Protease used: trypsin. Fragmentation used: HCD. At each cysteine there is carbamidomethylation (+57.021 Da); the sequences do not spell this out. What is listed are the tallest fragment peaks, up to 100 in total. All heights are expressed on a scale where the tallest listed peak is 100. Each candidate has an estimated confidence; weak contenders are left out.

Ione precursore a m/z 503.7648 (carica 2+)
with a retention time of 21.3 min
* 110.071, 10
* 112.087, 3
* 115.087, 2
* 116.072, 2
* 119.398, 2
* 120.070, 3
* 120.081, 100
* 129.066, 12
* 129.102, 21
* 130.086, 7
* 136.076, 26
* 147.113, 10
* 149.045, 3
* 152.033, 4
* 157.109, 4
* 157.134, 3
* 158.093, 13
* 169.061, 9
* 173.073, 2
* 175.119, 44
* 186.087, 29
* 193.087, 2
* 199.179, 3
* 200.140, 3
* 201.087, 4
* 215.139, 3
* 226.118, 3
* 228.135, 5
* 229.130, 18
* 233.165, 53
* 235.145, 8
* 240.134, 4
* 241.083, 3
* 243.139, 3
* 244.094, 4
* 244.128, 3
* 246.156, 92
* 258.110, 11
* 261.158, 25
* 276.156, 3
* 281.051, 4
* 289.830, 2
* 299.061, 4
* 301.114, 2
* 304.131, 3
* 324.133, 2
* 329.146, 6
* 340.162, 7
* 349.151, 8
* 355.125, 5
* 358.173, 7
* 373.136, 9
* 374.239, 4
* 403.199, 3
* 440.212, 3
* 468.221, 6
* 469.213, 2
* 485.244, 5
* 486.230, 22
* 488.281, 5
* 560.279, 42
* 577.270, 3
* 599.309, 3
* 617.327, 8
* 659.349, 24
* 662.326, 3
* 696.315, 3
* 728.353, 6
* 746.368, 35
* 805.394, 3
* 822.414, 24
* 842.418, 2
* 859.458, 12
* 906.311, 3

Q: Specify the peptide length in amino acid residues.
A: It contains 8 residues.

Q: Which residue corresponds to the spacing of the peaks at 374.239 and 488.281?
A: The spacing comes out at 114.042. That corresponds to asparagine (N), residue mass 114.043.

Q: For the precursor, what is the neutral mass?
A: The value is 1005.515 Da, the product of (m/z − 1.00728) and 2.

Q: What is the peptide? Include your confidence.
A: FLEENINK
Match probability: 99%

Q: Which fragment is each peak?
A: imm. F = 120.081; y1-H2O = 129.102; y1-NH3 = 130.086; y1 = 147.113; a2 = 233.165; y2-NH3 = 244.128; b2 = 261.158; internal EEN-H2O = 355.125; internal EEN = 373.136; y3 = 374.239; y4 = 488.281; y5-H2O = 599.309; y5 = 617.327; b6-H2O = 728.353; b6 = 746.368; b7-H2O = 842.418; y7 = 859.458

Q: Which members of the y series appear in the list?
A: y1, y3, y4, y5 and y7.

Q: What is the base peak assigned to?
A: m/z 120.081 corresponds to imm. F, i.e. the immonium ion of phenylalanine.

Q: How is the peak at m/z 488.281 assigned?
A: m/z 488.281 is identified as y4, representing the last 4 residues (NINK), charge 1+.